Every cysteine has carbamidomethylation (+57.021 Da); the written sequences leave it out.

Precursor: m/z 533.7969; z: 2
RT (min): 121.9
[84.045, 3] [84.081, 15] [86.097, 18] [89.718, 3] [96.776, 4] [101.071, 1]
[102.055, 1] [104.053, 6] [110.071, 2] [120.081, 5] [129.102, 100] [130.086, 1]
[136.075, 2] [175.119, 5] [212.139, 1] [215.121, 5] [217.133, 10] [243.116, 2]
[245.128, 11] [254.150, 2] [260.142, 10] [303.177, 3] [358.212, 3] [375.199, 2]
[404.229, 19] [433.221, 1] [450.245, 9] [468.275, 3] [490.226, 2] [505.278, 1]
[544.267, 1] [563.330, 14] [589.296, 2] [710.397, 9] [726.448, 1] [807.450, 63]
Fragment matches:
175.119	y1
303.177	y3
450.245	y4
563.330	y5
710.397	y6
807.450	y7
404.229	y7^2
468.275	y8^2
260.142	b2
433.221	y4-17
243.116	b2-17
217.133	internal PF-28
245.128	internal PF
358.212	internal PFI
505.278	internal PFIF
84.081	imm(K-17)
86.097	imm(L/I)
104.053	imm(M)
120.081	imm(F)
Proposed peptide: MKPFIFGAR
Certainty: high, 99%
Chemical formula: C51H79N13O10S
Monoisotopic mass: 1065.5794 Da
Precursor mass error: -0.1 ppm
Intensity explained: 61%
Cleavages seen: 7 of 8
Protein match: Small ribosomal subunit protein uS2 (rpsB, P0A7V2)
Residues: 27-35

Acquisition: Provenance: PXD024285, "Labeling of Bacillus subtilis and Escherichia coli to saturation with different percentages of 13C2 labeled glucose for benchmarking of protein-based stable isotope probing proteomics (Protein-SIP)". Species listed for the study: Escherichia coli and Bacillus subtilis subsp. subtilis 6051-HGW. Benchmark for protein-based stable isotope probing: Escherichia coli and Bacillus subtilis pure cultures were grown to saturation labeling with glucose in which 0 to 10% was replaced by single-carbon labeled 13C2 glucose (eight levels, triplicate cultures). Proteomes were measured to test algorithms estimating 13C content of peptides. Recorded for this sample: strain: K12; material: cells; medium: M9 minimal medium with glucose; treatment: glucose-2-13C labeling; dose: 0% 13C2 glucose (natural abundance). The digesting enzyme was trypsin. Data were collected with HCD fragmentation on Q Exactive Plus.